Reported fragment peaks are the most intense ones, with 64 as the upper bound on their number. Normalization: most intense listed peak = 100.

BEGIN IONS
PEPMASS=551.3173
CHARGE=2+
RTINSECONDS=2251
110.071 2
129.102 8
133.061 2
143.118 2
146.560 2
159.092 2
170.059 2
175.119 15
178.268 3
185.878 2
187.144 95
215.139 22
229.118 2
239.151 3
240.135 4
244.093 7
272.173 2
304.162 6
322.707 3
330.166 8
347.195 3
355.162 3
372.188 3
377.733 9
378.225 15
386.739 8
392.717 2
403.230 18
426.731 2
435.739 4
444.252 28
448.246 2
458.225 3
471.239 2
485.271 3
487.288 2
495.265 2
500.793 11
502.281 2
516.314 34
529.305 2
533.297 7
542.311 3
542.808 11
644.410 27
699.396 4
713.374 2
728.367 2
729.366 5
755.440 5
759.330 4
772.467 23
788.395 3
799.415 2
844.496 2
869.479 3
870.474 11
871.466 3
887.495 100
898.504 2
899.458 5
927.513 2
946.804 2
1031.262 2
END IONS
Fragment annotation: 175.12 is y1 +R, 304.16 is y2 +E, 403.23 is y3 +V, 516.31 is y4 +I, 644.41 is y5 +K, 322.71 is y5(2+), 772.47 is y6 +Q, 386.74 is y6(2+), 887.50 is y7 +D, 444.25 is y7(2+), 500.79 is y8(2+) +I, 215.14 is b2 +TI, 330.17 is b3 +D, 458.23 is b4 +Q, 927.51 is b8, 755.44 is y6-17, 377.73 is y6-18(2+), 378.23 is y6-17(2+), 869.48 is y7-18, 870.47 is y7-17, 435.74 is y7-17(2+), 187.14 is a2, 542.31 is prec-18(2+), 542.81 is prec-17(2+), 229.12 is int(ID), 244.09 is int(DQ), 372.19 is int(DQK), 485.27 is int(IDQK)
Proposed sequence: TIDQKIVER (0.99)
PTMs: none | Chemical formula: C47H84N14O16 | Share of listed intensity explained: 83% | Backbone bonds with an ion: 8 of 8 | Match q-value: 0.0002 | Protein match: Lymphoid-specific helicase (HELLS, Q9NRZ9) | Protein positions: 727-735

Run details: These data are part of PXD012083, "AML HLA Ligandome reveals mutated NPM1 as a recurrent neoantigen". The biological source of the sample is Homo sapiens. Experimental condition: clinical group: acute myeloid leukemia; extract: HLA-bound peptides (immunoprecipitation). Undigested sample; no protease applied. Acquired with HCD fragmentation.